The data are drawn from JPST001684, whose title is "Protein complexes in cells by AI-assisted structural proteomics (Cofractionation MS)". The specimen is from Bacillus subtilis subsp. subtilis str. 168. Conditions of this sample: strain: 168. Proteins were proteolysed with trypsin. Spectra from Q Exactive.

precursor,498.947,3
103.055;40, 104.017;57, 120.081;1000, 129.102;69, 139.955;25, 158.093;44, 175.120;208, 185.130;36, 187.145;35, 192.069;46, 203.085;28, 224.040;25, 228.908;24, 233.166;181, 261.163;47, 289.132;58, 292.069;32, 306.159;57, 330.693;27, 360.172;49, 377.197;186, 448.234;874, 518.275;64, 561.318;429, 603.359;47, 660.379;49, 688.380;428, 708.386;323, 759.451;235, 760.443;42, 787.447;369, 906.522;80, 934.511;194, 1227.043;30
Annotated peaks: y_1 +R (175.120); y_2 +M (306.159); y_3 +A (377.197); y_4 +A (448.234); y_5 +L (561.318); y_6 +F (708.386); b_4 (518.275); b_6 +LG (688.380); b_7 +V (787.447); b_8 +F (934.511); y_1-NH3 (158.093); y_2-NH3 (289.132); y_3-NH3 (360.172); a_6 (660.379); a_7 (759.451); a_8 (906.522); internal LA (185.130); internal AM (203.085); immonium F (120.081)
Proposed peptide: DRVFLGVFLAAMR, firm
Mods: none; Molecular formula: C69H111N19O16S; Bonds covered: 8 of 12; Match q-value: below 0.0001; Protein match: Sulfate adenylyltransferase (sat, O34764); Protein positions: 242-254; Measured neutral mass: 1493.819 Da